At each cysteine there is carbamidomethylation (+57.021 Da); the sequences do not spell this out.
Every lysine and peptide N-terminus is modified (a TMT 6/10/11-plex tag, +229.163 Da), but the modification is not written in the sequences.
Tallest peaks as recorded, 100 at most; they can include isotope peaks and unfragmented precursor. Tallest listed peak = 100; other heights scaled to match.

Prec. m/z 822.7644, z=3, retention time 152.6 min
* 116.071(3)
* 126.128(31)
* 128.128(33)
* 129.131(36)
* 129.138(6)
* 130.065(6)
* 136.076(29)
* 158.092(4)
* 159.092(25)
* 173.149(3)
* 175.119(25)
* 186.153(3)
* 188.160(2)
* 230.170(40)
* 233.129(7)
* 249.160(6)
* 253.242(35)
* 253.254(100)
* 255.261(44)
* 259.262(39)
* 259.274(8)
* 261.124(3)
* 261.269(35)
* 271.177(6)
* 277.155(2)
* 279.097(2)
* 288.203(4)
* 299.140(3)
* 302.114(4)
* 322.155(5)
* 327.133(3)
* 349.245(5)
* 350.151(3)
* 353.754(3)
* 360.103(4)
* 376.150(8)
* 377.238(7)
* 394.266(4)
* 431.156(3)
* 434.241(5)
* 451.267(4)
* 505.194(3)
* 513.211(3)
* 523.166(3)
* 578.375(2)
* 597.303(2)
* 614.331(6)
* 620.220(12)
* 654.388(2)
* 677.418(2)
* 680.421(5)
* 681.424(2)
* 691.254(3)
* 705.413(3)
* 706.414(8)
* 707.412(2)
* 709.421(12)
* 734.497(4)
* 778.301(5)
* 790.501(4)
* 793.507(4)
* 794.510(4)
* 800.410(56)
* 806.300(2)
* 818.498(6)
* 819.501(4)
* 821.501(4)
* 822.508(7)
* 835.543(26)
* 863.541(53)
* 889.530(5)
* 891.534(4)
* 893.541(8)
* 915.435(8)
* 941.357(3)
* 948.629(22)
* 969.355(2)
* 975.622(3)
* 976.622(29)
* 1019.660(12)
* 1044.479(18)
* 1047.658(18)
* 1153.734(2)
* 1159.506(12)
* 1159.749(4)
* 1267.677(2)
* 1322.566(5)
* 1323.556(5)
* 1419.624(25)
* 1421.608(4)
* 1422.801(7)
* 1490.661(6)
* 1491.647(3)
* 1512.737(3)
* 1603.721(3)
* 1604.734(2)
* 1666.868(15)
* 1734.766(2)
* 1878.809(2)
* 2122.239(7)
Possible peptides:
1. FKELAPYDEDWYYIR, probability 99%
Modifications: only the fixed ones
Molecular formula: C113[13C]8H170N22[15N]2O31
Calculated mass: 2465.2673 Da
Precursor error: +1.7 ppm
Explained intensity: 61%
Cleavages seen: 14 of 14
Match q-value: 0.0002
Order not fixed by the main ion series: none
Interpreted peaks: reporter at 126.128; reporter at 128.128; reporter at 129.131; reporter at 129.138; Imm-Y at 136.076; y1-NH3 at 158.092; Imm-W at 159.092; y1 at 175.119; intact tag at 230.170; internal PY-CO at 233.129; internal YI-CO at 249.160; internal PY at 261.124; y2-NH3 at 271.177; internal YI at 277.155; internal YD at 279.097; y2 at 288.203; internal YY-CO at 299.140; internal DW at 302.114; internal WY-CO at 322.155; internal YY at 327.133; a1 at 349.245; internal WY at 350.151; internal DED at 360.103; internal PYD at 376.150; b1 at 377.238; internal EDW at 431.156; y3-NH3 at 434.241; y3 at 451.267; internal PYDE at 505.194; internal WYY at 513.211; internal YDED at 523.166; y4-NH3 at 597.303; y4 at 614.331; internal PYDED at 620.220; b7 2+ at 654.388; b2 at 734.497; y5 at 800.410; internal PYDEDW at 806.300; a3 at 835.543; b3 at 863.541; y6 at 915.435; a4 at 948.629; b4 at 976.622; a5 at 1019.660; y7 at 1044.479; b5 at 1047.658; y8 at 1159.506; y9 at 1322.566; y10 at 1419.624; b8 at 1422.801; y11 at 1490.661; b10 at 1666.868

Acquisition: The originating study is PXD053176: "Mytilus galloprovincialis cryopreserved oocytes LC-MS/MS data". The biological material was derived from Mytilus galloprovincialis. Recorded for this sample: material: oocytes; multiplexed conditions: seawater control, DMSO 1.5 M, ethylene glycol 1.5 M, each cryoprotectant with flash freezing or monitored slow freezing; fraction: 5. The enzyme used for digestion was trypsin. Data were collected on LTQ Orbitrap Elite.